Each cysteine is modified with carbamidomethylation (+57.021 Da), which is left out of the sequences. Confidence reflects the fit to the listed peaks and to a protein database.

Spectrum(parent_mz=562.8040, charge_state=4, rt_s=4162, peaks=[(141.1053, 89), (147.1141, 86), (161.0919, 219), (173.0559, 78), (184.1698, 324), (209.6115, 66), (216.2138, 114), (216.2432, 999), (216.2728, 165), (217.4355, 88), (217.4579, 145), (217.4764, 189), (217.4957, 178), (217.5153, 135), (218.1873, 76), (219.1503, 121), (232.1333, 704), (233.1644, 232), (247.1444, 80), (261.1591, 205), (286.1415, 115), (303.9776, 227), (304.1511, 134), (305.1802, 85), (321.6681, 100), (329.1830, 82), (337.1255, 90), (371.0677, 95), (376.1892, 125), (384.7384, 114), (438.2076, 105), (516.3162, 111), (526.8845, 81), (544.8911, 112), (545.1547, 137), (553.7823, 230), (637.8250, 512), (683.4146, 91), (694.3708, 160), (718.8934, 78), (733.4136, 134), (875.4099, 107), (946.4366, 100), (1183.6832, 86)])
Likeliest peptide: RLEAELGAHEPAIQSVLETGK, probability 90%
PTMs: none
Chemical formula: C97H162N28O33
Calculated monoisotopic mass: 2247.1859 Da
Share of listed intensity explained: 16%
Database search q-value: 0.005
Taxon: Danio rerio
Residues whose order the peaks leave open: R1-E10, P11-A12, S15-E18, T19-G20
Annotation: {"637.8250": "b12(2+)", "553.7823": "b10(2+)", "694.3708": "b13(2+)", "733.4136": "y7", "147.1141": "y1", "305.1802": "y3"}

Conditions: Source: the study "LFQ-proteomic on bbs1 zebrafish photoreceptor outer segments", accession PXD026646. This one is from Danio rerio. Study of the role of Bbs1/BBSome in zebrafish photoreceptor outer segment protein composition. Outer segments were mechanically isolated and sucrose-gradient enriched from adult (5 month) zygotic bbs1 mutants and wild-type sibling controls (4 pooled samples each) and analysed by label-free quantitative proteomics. Recorded for this sample: material: photoreceptor outer segments (retina); genotype: wild type sibling; time: adult, 5 months; extract: sucrose gradient enriched outer segments. Cleaved with trypsin. The mass spectrometer used was Q Exactive HF, with HCD as the fragmentation method.